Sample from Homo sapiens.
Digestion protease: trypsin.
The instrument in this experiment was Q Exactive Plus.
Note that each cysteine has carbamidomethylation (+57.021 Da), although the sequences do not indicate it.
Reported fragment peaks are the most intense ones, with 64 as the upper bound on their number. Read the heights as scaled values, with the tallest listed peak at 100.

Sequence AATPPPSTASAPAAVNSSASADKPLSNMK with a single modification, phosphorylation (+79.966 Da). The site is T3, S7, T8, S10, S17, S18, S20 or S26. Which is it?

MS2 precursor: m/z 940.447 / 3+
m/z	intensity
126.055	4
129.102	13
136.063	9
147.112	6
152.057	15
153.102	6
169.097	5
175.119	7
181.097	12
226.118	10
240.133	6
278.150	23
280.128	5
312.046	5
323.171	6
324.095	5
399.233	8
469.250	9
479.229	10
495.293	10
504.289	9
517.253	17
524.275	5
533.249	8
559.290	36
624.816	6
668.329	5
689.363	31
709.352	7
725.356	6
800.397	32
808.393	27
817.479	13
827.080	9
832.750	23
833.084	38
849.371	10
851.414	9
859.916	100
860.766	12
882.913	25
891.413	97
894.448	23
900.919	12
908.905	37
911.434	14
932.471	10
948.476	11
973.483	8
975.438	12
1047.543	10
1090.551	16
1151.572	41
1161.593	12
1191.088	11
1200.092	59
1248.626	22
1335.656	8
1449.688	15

T3 carries the modification: AAT(ph)PPPSTASAPAAVNSSASADKPLSNMK. There is a fit between b3 at 324.095, y24²⁺ at 1151.572 and y25²⁺ at 1200.092 and T3, and none between b3 at 324.095, y24²⁺ at 1151.572 and y25²⁺ at 1200.092 and S7. ion(s): b3 at 324.095, y24²⁺ at 1151.572 and y25²⁺ at 1200.092 | fits: T3 | does not fit: T8. Ion(s) y20²⁺ at 973.483, y24²⁺ at 1151.572 and y25²⁺ at 1200.092: match for T3, no match for S10.

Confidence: 98%
Fragment annotation:
129.102 → y1-H2O
147.112 → y1
226.118 → b3-H3PO4
240.133 → internal APA
278.150 → y2
323.171 → b4-H3PO4
324.095 → b3
479.229 → y4
624.816 → y12²⁺
668.329 → y13²⁺
689.363 → y6
725.356 → y14²⁺
832.750 → y26³⁺
833.084 → y26³⁺ iso1
894.448 → y18²⁺
973.483 → y20²⁺
1090.551 → y10
1151.572 → y24²⁺
1161.593 → y11
1191.088 → y25-H2O²⁺
1200.092 → y25²⁺
1248.626 → y12
1335.656 → y13
1449.688 → y14